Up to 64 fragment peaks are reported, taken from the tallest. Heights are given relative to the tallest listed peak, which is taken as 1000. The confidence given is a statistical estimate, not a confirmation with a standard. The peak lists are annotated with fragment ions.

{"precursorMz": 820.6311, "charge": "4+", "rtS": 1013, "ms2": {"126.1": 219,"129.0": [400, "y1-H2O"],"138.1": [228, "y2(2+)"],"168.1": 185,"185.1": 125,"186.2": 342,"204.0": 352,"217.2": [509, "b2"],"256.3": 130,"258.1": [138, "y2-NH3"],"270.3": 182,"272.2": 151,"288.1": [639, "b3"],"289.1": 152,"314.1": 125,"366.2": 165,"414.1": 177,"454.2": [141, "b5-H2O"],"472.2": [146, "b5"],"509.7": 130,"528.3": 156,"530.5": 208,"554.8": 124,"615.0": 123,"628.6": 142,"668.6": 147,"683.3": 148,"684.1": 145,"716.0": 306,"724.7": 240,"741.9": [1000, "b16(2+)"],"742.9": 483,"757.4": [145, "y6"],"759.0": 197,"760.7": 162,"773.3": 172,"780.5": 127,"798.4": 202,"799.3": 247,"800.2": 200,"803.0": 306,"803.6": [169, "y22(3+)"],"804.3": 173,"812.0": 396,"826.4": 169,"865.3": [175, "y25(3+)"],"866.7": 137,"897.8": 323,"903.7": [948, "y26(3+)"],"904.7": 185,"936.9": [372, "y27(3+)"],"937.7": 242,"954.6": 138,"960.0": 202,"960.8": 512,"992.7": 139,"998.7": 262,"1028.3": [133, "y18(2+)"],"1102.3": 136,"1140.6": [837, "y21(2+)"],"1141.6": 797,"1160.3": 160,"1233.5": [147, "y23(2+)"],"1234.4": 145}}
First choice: SEALAVDGAGKPGAEEAQDPEGKGEQEHSQ(+0.98)QK picked at isotope +1
Chance of being right: 0.85
Modifications: deamidation on Q30
Calculated monoisotopic mass: 3277.4971 Da
Organism: Homo sapiens
Residues the ladder does not order: S1-E2, L4-A5, G8-A9, P12-A14, A17-Q26, E27-Q30, Q31-K32

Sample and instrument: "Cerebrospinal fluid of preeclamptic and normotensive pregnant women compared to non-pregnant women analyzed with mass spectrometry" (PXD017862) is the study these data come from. Species sampled: Homo sapiens. The sample: material: cerebrospinal fluid. Proteolysis: trypsin. Spectra from Orbitrap Fusion Lumos, fragmentation method HCD. Fragments were measured at unit resolution, so match them within 0.5 m/z.